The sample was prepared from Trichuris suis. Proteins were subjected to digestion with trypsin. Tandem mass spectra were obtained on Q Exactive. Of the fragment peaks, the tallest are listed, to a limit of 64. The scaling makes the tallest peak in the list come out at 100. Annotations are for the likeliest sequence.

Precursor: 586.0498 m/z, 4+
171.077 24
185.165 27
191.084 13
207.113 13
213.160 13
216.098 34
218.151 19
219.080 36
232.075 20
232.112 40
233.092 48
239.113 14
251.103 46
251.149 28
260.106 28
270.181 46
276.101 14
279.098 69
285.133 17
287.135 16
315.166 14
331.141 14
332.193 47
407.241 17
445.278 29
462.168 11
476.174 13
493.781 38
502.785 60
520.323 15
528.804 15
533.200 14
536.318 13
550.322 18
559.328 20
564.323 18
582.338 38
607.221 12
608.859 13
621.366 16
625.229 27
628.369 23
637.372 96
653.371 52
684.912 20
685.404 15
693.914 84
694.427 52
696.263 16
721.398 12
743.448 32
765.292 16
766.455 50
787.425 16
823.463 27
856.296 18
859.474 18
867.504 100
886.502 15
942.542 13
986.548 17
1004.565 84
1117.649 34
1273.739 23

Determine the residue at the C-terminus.
Lysine, i.e. K.

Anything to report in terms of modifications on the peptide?
Yes, list carbamidomethylation on C8.

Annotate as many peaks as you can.
y2 at 218.15; y3 at 332.19; y4 at 445.28; y5 at 582.34; y6 at 653.37; y7 at 766.46; y8 at 867.50; y9 at 1004.57; y9^2+ at 502.79; y10 at 1117.65; y10^2+ at 559.33; y11^2+ at 608.86; y12 at 1273.74; y12^2+ at 637.37; y13^2+ at 693.91; y14^2+ at 743.45; y15^2+ at 823.46; b2 at 279.10; b6 at 625.23; b7 at 696.26; b8 at 856.30; y3-NH3 at 315.17; y9-H2O at 986.55; y9-H2O^2+ at 493.78; y10-H2O^2+ at 550.32; y12-H2O^2+ at 628.37; y13-H2O^2+ at 684.91; y13-NH3^2+ at 685.40; b6-H2O at 607.22; a2 at 251.10; VL-CO internal at 185.17; MS-CO internal at 191.08; VL internal at 213.16; SGA internal at 216.10; MS internal at 219.08; AC[Carbamidomethyl] internal at 232.08; C[Carbamidomethyl]V-CO internal at 232.11; HT internal at 239.11; IH internal at 251.15; C[Carbamidomethyl]V internal at 260.11; VLG internal at 270.18; MSG internal at 276.10; SGAA internal at 287.14; AC[Carbamidomethyl]V internal at 331.14; GVIH internal at 407.24

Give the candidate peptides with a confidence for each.
#1 YDMSGAAC[Carbamidomethyl]VLGVIHTLAHLNAK - secure, 99%

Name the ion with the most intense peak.
m/z 867.504 is due to y8, that is, the last 8 residues (TLAHLNAK), charge 1+.

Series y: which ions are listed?
y2, y3, y4, y5, y6, y7, y8, y9, y10, y11, y12, y13, y14 and y15.

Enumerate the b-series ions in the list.
b2, b6, b7 and b8.